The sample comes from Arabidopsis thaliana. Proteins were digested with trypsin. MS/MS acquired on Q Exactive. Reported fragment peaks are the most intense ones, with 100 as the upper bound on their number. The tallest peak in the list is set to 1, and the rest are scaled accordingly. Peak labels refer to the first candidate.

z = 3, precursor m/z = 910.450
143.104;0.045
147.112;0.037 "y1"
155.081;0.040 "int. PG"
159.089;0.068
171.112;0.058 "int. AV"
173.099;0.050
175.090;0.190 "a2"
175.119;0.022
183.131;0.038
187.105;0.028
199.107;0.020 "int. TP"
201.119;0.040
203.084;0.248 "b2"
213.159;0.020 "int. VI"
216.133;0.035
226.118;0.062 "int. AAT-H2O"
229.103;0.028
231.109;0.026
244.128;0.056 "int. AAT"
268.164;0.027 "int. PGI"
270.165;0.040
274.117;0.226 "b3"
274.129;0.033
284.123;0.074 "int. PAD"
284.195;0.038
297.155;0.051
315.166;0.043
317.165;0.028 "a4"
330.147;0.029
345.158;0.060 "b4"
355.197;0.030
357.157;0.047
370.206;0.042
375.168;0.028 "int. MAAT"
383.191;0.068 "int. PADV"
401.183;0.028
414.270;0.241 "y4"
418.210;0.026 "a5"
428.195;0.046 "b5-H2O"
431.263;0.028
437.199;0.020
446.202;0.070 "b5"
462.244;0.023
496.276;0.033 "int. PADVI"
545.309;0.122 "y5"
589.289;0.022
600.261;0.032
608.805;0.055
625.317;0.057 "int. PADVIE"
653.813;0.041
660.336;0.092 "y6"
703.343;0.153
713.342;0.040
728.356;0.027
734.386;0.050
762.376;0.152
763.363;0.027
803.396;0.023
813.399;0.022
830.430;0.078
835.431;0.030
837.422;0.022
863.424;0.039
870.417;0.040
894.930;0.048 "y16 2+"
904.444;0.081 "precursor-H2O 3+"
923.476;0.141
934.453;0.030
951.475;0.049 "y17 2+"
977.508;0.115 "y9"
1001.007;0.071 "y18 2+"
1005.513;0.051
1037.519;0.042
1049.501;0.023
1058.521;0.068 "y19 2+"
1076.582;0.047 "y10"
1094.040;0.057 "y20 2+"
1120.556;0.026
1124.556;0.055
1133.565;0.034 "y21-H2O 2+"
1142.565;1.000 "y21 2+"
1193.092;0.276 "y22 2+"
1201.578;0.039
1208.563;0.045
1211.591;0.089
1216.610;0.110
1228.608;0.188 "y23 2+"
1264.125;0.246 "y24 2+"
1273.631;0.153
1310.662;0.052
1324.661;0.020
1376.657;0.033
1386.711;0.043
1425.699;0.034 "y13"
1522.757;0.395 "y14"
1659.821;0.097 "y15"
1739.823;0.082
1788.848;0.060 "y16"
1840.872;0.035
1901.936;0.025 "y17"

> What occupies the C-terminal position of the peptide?
That is lysine (K).

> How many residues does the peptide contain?
26 residues in total.

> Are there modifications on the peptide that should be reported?
None.

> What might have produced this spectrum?
AMAATPADVIEHPDAYVFAVDMPGIK [99%]

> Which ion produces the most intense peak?
The peak at m/z 1142.565 is the ion y21 2+, which here means the last 21 residues (PADVIEHPDAYVFAVDMPGIK), charge 2+.

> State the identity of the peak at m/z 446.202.
m/z 446.202 is assigned as b5, that is, the first 5 residues (AMAAT), charge 1+.

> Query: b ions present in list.
b2, b3, b4 and b5.